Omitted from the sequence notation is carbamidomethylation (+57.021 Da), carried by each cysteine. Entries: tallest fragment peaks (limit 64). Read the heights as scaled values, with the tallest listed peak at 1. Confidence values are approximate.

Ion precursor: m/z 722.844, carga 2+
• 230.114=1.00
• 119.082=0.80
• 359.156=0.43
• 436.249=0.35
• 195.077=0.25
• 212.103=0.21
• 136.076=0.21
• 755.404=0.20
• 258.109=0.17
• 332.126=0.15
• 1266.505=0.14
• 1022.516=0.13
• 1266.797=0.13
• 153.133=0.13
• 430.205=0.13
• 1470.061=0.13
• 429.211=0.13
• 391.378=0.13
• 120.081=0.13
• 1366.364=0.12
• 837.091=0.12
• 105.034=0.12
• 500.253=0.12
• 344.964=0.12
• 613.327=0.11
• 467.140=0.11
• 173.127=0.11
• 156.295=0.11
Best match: TQEAMEAALAM[Oxidation]EK[Label:13C(6)]
P(correct): 99%
Competing matches: -
PTMs: oxidation on M11 and a heavy SILAC label on K13
Elemental formula: C52[13C]6H99N15O23S2
Calculated monoisotopic mass: 1443.6681 Da
Explained intensity: 47%
Bonds covered: 7 of 12
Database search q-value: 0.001
Order not fixed by the main ion series: T1-Q2, A4-E6, M11-E12
Peak assignments: 230.114 b2, 359.156 b3, 436.249 y4-CH4SO, 212.103 b2-H2O, 755.404 y7, 332.126 internal-EAM, 153.133 y1, 429.211 y3, 500.253 y4, 613.327 y5

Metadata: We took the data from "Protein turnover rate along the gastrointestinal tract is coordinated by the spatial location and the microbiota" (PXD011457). Sample: Mus musculus. Proteins were cut into peptides with trypsin. The technique used to fragment the peptides was HCD.